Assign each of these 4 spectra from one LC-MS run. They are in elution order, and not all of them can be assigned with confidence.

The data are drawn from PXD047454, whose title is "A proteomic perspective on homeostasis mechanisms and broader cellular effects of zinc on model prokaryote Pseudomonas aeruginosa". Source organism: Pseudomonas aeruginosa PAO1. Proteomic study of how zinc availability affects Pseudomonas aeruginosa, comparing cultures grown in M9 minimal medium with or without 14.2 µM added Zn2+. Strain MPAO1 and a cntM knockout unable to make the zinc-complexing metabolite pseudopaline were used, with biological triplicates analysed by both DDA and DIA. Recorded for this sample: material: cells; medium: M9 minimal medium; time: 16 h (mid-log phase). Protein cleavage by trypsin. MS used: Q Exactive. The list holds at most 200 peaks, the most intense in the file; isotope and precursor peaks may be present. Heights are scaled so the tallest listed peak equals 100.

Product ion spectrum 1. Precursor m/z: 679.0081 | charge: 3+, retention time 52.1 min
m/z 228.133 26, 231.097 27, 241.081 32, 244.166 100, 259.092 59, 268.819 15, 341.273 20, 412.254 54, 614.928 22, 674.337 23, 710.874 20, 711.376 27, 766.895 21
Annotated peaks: 244.166 = y2 +PK, 412.254 = y4 +PA, 710.874 = y14^2, 259.092 = b2 +EE, 766.895 = y15-NH3^2, 241.081 = b2-H2O, 231.097 = a2, 228.133 = int VQ, 711.376 = y14^2 isotope
Assignment: EEVQEAQAESSGHKLPAPK, uncertain

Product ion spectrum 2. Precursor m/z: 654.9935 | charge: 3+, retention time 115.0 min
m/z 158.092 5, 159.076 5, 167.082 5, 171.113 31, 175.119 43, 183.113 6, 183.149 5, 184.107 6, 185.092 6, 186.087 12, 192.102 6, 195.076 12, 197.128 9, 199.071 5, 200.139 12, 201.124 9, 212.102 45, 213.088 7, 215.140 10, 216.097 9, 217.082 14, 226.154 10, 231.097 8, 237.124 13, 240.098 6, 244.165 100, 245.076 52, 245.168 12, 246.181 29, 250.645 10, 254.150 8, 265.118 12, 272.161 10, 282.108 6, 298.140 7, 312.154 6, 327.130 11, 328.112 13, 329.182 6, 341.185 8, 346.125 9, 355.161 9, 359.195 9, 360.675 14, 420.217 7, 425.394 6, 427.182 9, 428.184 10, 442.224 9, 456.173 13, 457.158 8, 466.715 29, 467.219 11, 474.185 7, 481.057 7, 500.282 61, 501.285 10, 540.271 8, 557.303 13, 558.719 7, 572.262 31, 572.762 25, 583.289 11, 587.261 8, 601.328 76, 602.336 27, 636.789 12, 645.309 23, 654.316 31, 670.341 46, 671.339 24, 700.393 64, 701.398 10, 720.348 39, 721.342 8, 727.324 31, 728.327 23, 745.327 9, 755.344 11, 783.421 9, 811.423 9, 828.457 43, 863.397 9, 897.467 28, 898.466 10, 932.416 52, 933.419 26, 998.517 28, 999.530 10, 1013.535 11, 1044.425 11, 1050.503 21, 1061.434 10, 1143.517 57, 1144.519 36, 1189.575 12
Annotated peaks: 175.119 = y1 +R, 500.282 = y4 +PLD, 250.645 = y4^2, 601.328 = y5 +T, 700.393 = y6 +V, 828.457 = y7 +Q, 1013.535 = y9 +GQ, 265.118 = b2 +YT, 158.092 = y1-NH3, 811.423 = y7-NH3, 237.124 = a2, 329.182 = int QVT, 501.285 = y4 isotope, 602.336 = y5 isotope, 701.398 = y6 isotope
Assignment: YTEADGTVLGQQVTPLDR, probable
Modifications: none; Elemental formula: C84H135N23O31; Order taken from the database: Y1-T2, E3-L9, G10-Q11, P15-D17

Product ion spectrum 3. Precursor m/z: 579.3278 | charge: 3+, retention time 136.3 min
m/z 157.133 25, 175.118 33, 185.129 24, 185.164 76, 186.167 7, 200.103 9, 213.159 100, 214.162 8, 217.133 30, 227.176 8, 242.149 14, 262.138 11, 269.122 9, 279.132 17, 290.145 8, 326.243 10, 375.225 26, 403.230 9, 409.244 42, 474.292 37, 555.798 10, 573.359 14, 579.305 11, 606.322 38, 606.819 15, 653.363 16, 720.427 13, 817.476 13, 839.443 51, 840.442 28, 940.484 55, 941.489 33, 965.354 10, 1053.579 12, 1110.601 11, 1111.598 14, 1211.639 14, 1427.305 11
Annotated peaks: 175.118 = y1 +R, 290.145 = y2 +D, 403.230 = y3 +L, 653.363 = y5 +HL, 839.443 = y7 +GE, 940.484 = y8 +T, 1053.579 = y9 +L, 1110.601 = y10 +G, 555.798 = y10^2, 1211.639 = y11 +T, 606.322 = y11^2, 213.159 = b2 +VL, 326.243 = b3 +L, 185.164 = a2, 157.133 = int LA-CO, 185.129 = int LA, 200.103 = int AGA, 227.176 = int LL, 242.149 = int LAG, 186.167 = a2 isotope, 214.162 = b2 isotope, 606.819 = y11^2 isotope, 840.442 = y7 isotope, 941.489 = y8 isotope, 1111.598 = y10 isotope
Assignment: VLLAGATGLTGEHLLDR, secure
Modifications: none; Elemental formula: C76H130N22O24; Order taken from the database: V1-L2, A4-A6, G11-E12, H13-L14

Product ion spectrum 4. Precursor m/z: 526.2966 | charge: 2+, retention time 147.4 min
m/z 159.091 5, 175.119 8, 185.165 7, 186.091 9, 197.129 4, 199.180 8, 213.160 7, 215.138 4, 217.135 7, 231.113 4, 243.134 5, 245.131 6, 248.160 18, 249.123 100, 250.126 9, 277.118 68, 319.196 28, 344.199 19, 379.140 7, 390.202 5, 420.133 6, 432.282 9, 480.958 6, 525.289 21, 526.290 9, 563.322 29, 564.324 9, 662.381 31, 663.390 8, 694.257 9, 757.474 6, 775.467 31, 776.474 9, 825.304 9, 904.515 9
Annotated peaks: 248.160 = y2 +TK, 319.196 = y3 +A, 432.282 = y4 +L, 563.322 = y5 +M, 775.467 = y7 +LV, 904.515 = y8 +E, 277.118 = b2 +FE, 390.202 = b3 +L, 249.123 = a2, 185.165 = int LV-CO, 213.160 = int LV, 215.138 = int EL-CO, 217.135 = int ML-CO, 243.134 = int EL, 245.131 = int ML, 344.199 = int LVM, 250.126 = a2 isotope, 564.324 = y5 isotope, 776.474 = y7 isotope
Assignment: FELVMLATK, secure
Modifications: none; Elemental formula: C49H82N10O13S; Order taken from the database: T8-K9